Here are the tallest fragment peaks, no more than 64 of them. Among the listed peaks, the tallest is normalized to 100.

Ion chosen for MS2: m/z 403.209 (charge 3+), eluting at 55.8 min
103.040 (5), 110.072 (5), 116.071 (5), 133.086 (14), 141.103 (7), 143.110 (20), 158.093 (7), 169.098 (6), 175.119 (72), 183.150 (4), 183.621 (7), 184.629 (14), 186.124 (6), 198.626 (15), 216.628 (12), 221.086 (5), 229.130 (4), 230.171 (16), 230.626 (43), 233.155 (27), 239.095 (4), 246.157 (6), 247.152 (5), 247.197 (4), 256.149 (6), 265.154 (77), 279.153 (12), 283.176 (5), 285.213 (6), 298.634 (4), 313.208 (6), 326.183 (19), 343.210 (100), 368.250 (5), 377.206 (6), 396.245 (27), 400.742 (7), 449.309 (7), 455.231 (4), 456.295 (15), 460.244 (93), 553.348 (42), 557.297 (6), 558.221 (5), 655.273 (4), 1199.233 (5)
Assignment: [TMT6plex]-M[Oxidation]T[Phospho]PPLPAR 99%
PTMs: a TMT 6/10/11-plex tag on the N-terminus, oxidation on M1 and phosphorylation on T2; Formula: C47[13C]4H88N12[15N]O16PS; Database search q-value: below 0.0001; Source protein: Glial fibrillary acidic protein (Gfap, P03995); Protein's organism: Mus musculus; Measured neutral mass: 1206.605 Da; Residues the ladder does not order: none
Annotation: 141.103 int. PA-CO | 158.093 y1-NH3 | 169.098 int. PA | 175.119 y1 | 229.130 y2-NH3 | 230.171 cleaved tag | 246.157 y2 | 326.183 y3-NH3 | 343.210 y3 | 377.206 b1 | 456.295 y4 | 460.244 b2-H3PO4 | 553.348 y5 | 557.297 b3-H3PO4 | 558.221 b2 | 655.273 b3

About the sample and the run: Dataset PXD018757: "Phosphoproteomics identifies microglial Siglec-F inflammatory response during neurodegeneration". The material is from Mus musculus. Sample conditions: method: TMT labelled, phosphopeptide enrichment, LC-MS/MS. Proteins were subjected to digestion with trypsin. Spectra were acquired by HCD fragmentation.